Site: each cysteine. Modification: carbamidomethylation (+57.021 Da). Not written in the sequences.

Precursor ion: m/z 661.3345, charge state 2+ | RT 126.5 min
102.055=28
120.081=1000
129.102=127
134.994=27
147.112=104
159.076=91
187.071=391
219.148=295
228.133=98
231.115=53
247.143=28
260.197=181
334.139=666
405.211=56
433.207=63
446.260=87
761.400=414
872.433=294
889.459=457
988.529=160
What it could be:
1. GEFVQVSEADLK [almost certain]
Molecular formula: C58H92N14O21
Monoisotopic mass: 1320.6561 Da
Precursor mass error: -1.3 ppm
Cleavages seen: 7 of 11
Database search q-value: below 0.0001
Precursor neutral mass: 1320.654 Da
Residues whose order the peaks leave open: G1-E2, V6-E8, A9-D10
Fragment matches:
imm(F)	120.081
b3	334.139
y8	889.459
y7	761.400
b2	187.071
internal FV-CO	219.148
y8-NH3	872.433
y2	260.197
y9	988.529
y1-H2O	129.102
y1	147.112
internal VQ	228.133
a2	159.076
y4	446.260
b4	433.207
a4	405.211
internal FV	247.143
imm(E)	102.055

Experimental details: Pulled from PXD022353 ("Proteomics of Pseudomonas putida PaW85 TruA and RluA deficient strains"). The sample material stems from Pseudomonas putida KT2440. The sample: strain: PaW85 (KT2440 isogenic); material: whole cells; genotype: wild type; medium: M9 glucose + casamino acids; time: mid-log phase. Proteins were proteolysed with trypsin. Instrument for these spectra: LTQ Orbitrap XL.